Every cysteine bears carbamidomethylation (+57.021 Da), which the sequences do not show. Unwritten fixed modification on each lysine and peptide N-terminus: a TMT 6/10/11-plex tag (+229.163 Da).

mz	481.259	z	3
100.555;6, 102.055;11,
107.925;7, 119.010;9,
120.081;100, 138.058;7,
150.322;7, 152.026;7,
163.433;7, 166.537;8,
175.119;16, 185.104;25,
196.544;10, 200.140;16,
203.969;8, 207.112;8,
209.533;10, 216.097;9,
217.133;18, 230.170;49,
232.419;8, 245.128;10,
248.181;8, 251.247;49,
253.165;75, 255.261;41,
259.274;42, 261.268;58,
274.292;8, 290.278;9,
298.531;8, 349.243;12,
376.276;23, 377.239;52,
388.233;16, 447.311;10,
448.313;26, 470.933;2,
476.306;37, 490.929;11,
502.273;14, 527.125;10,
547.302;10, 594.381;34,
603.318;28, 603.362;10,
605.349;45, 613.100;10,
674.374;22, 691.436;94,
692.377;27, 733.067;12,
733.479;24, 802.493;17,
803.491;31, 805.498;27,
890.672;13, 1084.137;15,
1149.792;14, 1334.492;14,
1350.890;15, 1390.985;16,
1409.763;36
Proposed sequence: FVESFTNVNR, probability 0.99
Formula: C62[13C]4H101N16[15N]O19; Calculated monoisotopic mass: 1440.7564 Da; Matched intensity: 33%; Species: Mytilus galloprovincialis; Observed mass: 1440.755 Da; Order not fixed by the main ion series: V8-N9
Fragment annotation: immonium E (102.055), immonium F (120.081), y1 (175.119), cleaved tag (230.170), a1 (349.243), b1 (377.239), y3 (388.233), a2 (448.313), b2 (476.306), y4 (502.273), y5 (603.318), b3 (605.349), b4-H2O (674.374), b4 (692.377)

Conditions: Material from Mytilus galloprovincialis was analysed. Sample conditions: run type: fraction series; material: gills; mixed conditions: control, solvent control (acetone) and TDCPP 10 µg/L at 7 and 28 days; extract: high pH reversed-phase peptide fraction; fraction: fraction 6. Digestion enzyme: trypsin. Data acquired on LTQ Orbitrap Elite.